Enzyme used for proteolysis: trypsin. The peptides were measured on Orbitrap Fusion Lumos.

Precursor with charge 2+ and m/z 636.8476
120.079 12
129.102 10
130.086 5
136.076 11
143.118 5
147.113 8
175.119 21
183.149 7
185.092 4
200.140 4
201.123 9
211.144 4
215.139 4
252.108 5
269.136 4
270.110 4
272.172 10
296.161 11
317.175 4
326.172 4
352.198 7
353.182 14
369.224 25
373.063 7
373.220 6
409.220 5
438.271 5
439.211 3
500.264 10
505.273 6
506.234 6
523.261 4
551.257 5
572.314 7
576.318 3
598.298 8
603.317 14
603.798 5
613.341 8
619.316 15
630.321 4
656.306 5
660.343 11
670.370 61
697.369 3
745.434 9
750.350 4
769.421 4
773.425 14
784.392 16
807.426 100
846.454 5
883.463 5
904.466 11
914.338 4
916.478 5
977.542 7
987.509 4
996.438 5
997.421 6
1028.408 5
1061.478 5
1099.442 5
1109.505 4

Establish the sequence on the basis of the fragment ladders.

A neutral mass of 1271.681 Da follows from the precursor at m/z 636.8476 with charge 2+.

The y series goes from the C-terminus, and its starting value is water plus a proton (19.018):
y1 175.119: +156.101 = R
y2 272.172: +97.053 = P
y3 369.224: +97.052 = P
y4 500.264: +131.040 = M
y5 613.341: +113.077 = L/I
y6 670.370: +57.029 = G
y7 807.426: +137.056 = H
y9 977.542: +170.116 = a gap (could be A + V, or G + L/I, in either order)
Last y -> MH+ (whole peptide): 295.15 = a gap that this step does not resolve

b-ion ladder, read starting at the N-terminus, from a single proton (1.007):
b 296.161: +295.154 = a gap that this step does not resolve
b 353.182: +57.021 = G
b 603.317: +250.135 = a gap (could be H + L/I, in either order)
b 660.343: +57.026 = G
b 773.425: +113.082 = L/I
b 904.466: +131.041 = M
Difference between MH+ less water and the last b ion: 350.21 = a gap that this step does not resolve

b 353.182 plus y 807.426 differs from the neutral mass plus two protons by 113.09 = L/I

What the steps support is {295.154}GLHGLMPPR; they leave the rest open. Any L could be I.

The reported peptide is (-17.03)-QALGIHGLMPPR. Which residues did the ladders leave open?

Gap 295.154 -> (-17.03)-QAL (295.153)
Whole peptide: calculated 1271.681 Da, measured 1271.681.

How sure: very high
Ions assigned: {"y1": 175.12, "y2": 272.17, "b3": 296.16, "y3-NH3": 352.20, "b4": 353.18, "y3": 369.22, "internal HGLM": 439.21, "y4": 500.26, "b6": 603.32, "y5": 613.34, "b7": 660.34, "y6": 670.37, "a8": 745.43, "b8": 773.43, "y7": 807.43, "b9": 904.47, "y9": 977.54}